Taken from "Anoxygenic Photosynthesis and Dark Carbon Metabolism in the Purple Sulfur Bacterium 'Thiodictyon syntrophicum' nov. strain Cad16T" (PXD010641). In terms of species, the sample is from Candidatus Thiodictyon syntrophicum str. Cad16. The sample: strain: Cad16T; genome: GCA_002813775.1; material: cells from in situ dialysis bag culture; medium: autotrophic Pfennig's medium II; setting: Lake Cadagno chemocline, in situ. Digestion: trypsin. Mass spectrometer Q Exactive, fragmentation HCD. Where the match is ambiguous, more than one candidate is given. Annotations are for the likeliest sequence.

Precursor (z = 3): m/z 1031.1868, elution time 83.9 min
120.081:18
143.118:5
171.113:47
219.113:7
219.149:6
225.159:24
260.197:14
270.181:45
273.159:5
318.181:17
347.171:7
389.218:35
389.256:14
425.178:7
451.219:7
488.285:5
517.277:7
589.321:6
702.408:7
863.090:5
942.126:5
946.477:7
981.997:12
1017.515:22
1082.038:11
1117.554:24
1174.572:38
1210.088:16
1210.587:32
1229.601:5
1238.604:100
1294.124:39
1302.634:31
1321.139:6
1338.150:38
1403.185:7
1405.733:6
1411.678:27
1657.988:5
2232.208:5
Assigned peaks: imm. F 120.08, a2 143.12, b2 171.11, int. FA 219.11, y2 260.20, b3 270.18, int. AVF 318.18, int. FAQ 347.17, int. AVFA 389.22, b5 488.29, y5 589.32, y6 702.41, y8 946.48, y19^2 982.00, y20^2 1017.52, y21^2 1082.04, y22^2 1117.55, y23^2 1174.57, y24^2 1210.09, y24^2+i 1210.59, y25-H2O^2 1229.60, y25^2 1238.60, y26-NH3^2 1294.12, y26^2 1302.63, y27^2 1338.15, y28-NH3^2 1403.19, y12 1405.73, y28^2 1411.68
Rank 1: VAVFAQGANAEAATAAGADRVGFEDLAEEIK (99%)
Chemical formula: C134H211N37O47
Theoretical neutral mass: 3090.5258 Da
Intensity explained: 87%
Bond coverage: 16 of 30
Precursor neutral mass: 3090.539 Da